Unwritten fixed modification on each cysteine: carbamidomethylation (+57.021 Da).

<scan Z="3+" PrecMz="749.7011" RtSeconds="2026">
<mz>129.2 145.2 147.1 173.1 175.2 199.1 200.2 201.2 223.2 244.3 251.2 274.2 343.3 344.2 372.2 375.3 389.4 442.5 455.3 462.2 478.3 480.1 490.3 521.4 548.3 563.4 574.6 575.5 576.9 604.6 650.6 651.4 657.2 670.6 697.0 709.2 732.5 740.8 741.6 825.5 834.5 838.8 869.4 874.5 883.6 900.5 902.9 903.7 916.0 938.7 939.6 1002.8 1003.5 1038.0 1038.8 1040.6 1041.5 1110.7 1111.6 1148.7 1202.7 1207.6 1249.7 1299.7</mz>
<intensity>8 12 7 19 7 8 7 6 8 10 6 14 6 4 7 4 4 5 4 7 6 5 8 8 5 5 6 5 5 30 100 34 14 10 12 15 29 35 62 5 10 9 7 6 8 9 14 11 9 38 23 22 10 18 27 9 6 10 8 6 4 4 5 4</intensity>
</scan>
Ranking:
#1 TAAQAENRPTPPLYSCTDVR (0.99)
Monoisotopic mass: 2246.0750 Da; Matched intensity: 47%; Bonds covered: 13 of 19; Neutral mass: 2246.081 Da
Identified fragments: 145.2: a2; 173.1: b2; 175.2: y1; 244.3: b3; 274.2: y2; 389.4: y3; 490.3: y4; 604.6: y10^2; 650.6: y5; 651.4: y5 isotope; 825.5: b8-17; 838.8: y14^2; 900.5: y7; 902.9: y15^2; 938.7: y16^2; 1002.8: y17^2; 1038.0: y18^2; 1040.6: b10; 1041.5: b10 isotope; 1110.7: y9; 1111.6: y9 isotope; 1207.6: y10

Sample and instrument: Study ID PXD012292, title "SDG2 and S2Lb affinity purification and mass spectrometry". The sample material stems from Arabidopsis thaliana. Sample conditions: material: seedlings; time: 10 days old. enzyme=trypsin. Acquisition was done on Orbitrap Fusion. Low-resolution MS/MS; allow 0.5 m/z on fragment masses.